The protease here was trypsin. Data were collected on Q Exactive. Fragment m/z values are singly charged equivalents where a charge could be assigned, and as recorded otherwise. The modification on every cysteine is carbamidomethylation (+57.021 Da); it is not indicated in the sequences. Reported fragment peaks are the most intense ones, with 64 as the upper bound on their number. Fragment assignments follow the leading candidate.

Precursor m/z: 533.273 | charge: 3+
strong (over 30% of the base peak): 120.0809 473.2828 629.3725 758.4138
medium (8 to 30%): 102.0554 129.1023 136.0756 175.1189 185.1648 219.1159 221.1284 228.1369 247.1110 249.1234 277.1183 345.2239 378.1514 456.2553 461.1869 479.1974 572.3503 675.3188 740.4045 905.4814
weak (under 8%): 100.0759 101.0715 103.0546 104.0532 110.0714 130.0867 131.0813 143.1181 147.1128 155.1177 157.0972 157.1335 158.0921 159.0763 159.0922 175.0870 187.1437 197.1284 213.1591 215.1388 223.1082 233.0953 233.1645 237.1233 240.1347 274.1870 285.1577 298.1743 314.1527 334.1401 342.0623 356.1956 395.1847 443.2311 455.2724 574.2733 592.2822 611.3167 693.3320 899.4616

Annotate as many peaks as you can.
175.1189  y(1)
274.1870  y(2)
345.2239  y(3)
473.2828  y(4)
572.3503  y(5)
629.3725  y(6)
758.4138  y(7)
905.4814  y(8)
247.1110  b(2)
378.1514  b(3)
479.1974  b(4)
592.2822  b(5)
693.3320  b(6)
158.0921  y(1)-NH3
455.2724  y(4)-H2O
456.2553  y(4)-NH3
740.4045  y(7)-H2O
314.1527  b(3)-CH4SO
461.1869  b(4)-H2O
574.2733  b(5)-H2O
675.3188  b(6)-H2O
219.1159  a(2)
129.1023  int(GV-CO)
157.0972  int(GV)
187.1437  int(TL-CO)
197.1284  int(TL-H2O)
215.1388  int(TL)
221.1284  int(TF-CO)
233.0953  int(MT)
249.1234  int(TF)
277.1183  int(FE)
285.1577  int(GVQ)
334.1401  int(FEG)
101.0715  Q immonium
102.0554  E immonium
104.0532  M immonium
120.0809  F immonium

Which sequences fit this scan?
M(ox)VMTLTFEGVQAVR - confident

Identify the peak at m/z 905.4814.
m/z 905.4814 represents y(8), namely the last 8 residues (FEGVQAVR), charge 1+.

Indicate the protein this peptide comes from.
Brain-type fatty acid-binding protein (fabp7a, Q9I8N9), residues 114 to 127.

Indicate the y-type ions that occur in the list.
y1, y2, y3, y4, y5, y6, y7 and y8.